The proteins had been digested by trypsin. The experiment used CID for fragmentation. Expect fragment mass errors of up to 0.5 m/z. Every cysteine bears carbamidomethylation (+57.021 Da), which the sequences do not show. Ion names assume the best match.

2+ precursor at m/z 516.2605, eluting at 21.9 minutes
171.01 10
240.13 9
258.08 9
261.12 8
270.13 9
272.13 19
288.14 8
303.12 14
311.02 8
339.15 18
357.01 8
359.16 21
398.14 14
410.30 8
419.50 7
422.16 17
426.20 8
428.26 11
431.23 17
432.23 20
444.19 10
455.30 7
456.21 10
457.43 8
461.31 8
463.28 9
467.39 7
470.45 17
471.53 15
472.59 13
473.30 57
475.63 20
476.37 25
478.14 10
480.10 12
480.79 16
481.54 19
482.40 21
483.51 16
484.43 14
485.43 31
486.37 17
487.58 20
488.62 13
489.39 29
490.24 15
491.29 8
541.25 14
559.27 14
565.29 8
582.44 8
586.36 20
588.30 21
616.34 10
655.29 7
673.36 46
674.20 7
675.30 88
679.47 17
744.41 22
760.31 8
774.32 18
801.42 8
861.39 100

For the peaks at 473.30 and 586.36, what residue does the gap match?
Here the gap is 113.06, a match for leucine or isoleucine (L/I) with its residue mass of 113.08.

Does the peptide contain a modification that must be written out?
No modification to report.

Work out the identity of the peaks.
270.13 b3-H2O | 272.13 y2 | 288.14 b3 | 359.16 b4 or y3 | 428.26 b5-H2O or y8-H2O++ | 455.30 y4-H2O | 456.21 y4-NH3 | 473.30 y4 | 480.79 y9++ | 541.25 b6-H2O | 559.27 b6 | 586.36 y5 | 673.36 y6 | 674.20 y6 iso1 | 744.41 y7 | 760.31 b8

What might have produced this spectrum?
ASEASLNSPR [almost certain, 99%]

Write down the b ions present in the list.
b3, b6 and b8.